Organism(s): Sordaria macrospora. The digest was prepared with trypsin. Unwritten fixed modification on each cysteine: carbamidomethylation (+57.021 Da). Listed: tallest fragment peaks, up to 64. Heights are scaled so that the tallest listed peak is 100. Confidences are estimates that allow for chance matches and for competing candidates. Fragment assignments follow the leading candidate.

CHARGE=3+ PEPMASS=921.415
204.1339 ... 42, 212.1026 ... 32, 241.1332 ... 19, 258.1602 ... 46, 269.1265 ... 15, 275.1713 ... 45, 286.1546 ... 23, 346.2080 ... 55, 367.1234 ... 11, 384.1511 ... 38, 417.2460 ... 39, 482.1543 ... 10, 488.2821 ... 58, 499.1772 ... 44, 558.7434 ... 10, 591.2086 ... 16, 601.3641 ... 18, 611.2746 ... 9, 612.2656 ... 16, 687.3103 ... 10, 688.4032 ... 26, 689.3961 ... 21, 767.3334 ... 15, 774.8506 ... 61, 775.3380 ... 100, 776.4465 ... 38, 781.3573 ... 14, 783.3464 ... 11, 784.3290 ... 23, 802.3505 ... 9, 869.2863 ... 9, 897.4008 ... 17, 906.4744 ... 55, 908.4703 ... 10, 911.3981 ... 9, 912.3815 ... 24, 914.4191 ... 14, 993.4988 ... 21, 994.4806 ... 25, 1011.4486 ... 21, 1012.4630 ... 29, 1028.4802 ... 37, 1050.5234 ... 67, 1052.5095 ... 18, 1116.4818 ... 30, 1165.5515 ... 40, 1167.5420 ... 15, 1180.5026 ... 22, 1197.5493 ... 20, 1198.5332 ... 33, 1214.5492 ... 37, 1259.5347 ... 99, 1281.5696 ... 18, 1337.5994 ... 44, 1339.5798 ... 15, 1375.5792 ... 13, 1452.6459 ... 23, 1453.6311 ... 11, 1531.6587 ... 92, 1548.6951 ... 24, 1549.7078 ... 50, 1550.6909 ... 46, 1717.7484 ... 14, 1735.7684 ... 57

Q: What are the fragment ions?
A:
  204.1339 y2
  275.1713 y3
  346.2080 y4
  417.2460 y5
  488.2821 y6
  601.3641 y7
  688.4032 y8
  906.4744 y10
  993.4988 y11
  1050.5234 y12
  1165.5515 y13
  1337.5994 y15
  1548.6951 y17
  774.8506 y17++
  286.1546 b2
  687.3103 b6
  1028.4802 b9
  1214.5492 b10
  1531.6587 y17-NH3
  1717.7484 y18-NH3
  783.3464 b7-H2O
  784.3290 b7-NH3
  897.4008 b8-NH3
  1011.4486 b9-NH3
  258.1602 a2
  212.1026 int(PN)
  269.1265 int(PNG)
  384.1511 int(PNGD)
  499.1772 int(PNGDD)

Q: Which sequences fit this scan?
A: WVEGTNNLNWPNGDDGSMSSIAAAAGK [90%]

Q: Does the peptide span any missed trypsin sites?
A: The peptide contains none.

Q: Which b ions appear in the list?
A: b2, b6, b9 and b10.

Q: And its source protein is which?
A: NodB homology domain-containing protein (SMACR_07191, A0A8S8ZTM7), residues 37 to 63.

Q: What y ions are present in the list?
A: y2, y3, y4, y5, y6, y7, y8, y10, y11, y12, y13, y15 and y17.